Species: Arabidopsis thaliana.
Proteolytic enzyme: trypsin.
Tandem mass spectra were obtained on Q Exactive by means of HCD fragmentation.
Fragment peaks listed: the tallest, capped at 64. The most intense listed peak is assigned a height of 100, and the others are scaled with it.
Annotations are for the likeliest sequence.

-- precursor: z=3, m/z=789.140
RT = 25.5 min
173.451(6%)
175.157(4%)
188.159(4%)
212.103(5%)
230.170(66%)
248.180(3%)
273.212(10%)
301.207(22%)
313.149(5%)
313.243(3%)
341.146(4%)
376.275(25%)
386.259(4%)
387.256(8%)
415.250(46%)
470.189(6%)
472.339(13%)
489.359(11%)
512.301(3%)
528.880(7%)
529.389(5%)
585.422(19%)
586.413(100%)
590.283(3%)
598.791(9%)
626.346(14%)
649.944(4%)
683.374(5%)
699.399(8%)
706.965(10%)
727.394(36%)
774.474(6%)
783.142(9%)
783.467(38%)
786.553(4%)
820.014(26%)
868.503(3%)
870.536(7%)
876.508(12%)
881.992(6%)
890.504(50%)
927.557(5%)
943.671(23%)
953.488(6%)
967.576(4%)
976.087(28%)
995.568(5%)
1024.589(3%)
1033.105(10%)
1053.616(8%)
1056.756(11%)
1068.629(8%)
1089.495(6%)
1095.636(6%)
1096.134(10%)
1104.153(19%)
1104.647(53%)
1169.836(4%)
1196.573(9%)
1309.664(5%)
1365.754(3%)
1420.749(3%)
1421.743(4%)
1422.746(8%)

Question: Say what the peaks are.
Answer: y1 +K(+229.16) (376.275); y2 +L (489.359); y3 +P (586.413); y4 +K(+229.16) (943.671); y4^2 (472.339); y5 +L (1056.756); y5^2 (528.880); y6 +L (1169.836); y6^2 (585.422); y7^2 +E (649.944); y8^2 +N (706.965); y10^2 +PE (820.014); y11^2 +T (870.536); y12^2 +N (927.557); y13^2 +P (976.087); y14^2 +N (1033.105); b1 +(+229.16)-A (301.207); b2 +N (415.250); b3 +P (512.301); b4 +N (626.346); b5 +T (727.394); b7 +PE (953.488); b9 +NE (1196.573); b10 +L (1309.664); b11 +L (1422.746); b12^2 +K(+229.16) (890.504); b14^2 +PL (995.568); y13-NH3^2 (967.576); y14-NH3^2 (1024.589); b12-NH3^2 (881.992); a1 (273.212); a2 (387.256); a5 (699.399); precursor-H2O^3 (783.142); precursor-NH3^3 (783.467); internal-NP (212.103); internal-PNT (313.149); internal-PEN (341.146); internal-PENE (470.189); cleaved tag (230.170)

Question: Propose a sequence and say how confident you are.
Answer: (+229.16)-ANPNTPENELLK(+229.16)PLK(+229.16) - 0.99